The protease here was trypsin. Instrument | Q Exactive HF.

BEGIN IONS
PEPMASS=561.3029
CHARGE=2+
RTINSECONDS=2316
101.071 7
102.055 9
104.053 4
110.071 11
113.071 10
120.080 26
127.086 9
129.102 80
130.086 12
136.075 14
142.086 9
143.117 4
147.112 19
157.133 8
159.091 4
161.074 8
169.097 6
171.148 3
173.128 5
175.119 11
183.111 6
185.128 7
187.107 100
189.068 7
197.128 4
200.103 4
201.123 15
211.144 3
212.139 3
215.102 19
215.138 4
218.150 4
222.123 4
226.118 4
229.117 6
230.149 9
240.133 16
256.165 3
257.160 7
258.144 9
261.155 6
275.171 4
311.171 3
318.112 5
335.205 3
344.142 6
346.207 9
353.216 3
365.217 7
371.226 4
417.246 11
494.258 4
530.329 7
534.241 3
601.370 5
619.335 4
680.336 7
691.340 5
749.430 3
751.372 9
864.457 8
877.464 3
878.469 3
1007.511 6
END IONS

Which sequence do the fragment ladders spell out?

For the precursor at m/z 561.3029 in charge state 2+, the neutral mass is 1120.591 Da.

y ions read from the C-terminal end; the starting point is water plus a proton (19.018):
y1 147.112: +128.094 = K
y2 218.150: +71.038 = A
y3 365.217: +147.067 = F
y4 494.258: +129.041 = E
y5 680.336: +186.078 = W
y6 751.372: +71.036 = A
y7 864.457: +113.085 = L/I
Delta (MH+ - last y): 257.14 = possibly E + K, or R + T (order not shown)

Reading the b ions from the N-terminus, with a proton (1.007) as the start:
b2 258.144: +257.137 = possibly E + K, or R + T (order not shown)
b3 371.226: +113.082 = L/I

These singly charged ions give only part of the sequence: (257.137 Da)LAWEFAK. L = Leu or Ile.

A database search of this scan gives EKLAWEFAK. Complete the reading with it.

257.137: EK, 257.138 by calculation
Total: 1120.592 Da calculated, 1120.591 Da from the precursor.

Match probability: 99%
Interpreted peaks: 102.06: a1 | 120.08: imm. F | 129.10: y1-H2O | 130.09: y1-NH3 | 147.11: y1 | 159.09: imm. W | 201.12: y2-NH3 | 218.15: y2 | 230.15: a2 | 240.13: b2-H2O | 258.14: b2 | 353.22: b3-H2O | 365.22: y3 | 371.23: b3 | 494.26: y4 | 680.34: y5 | 751.37: y6 | 864.46: y7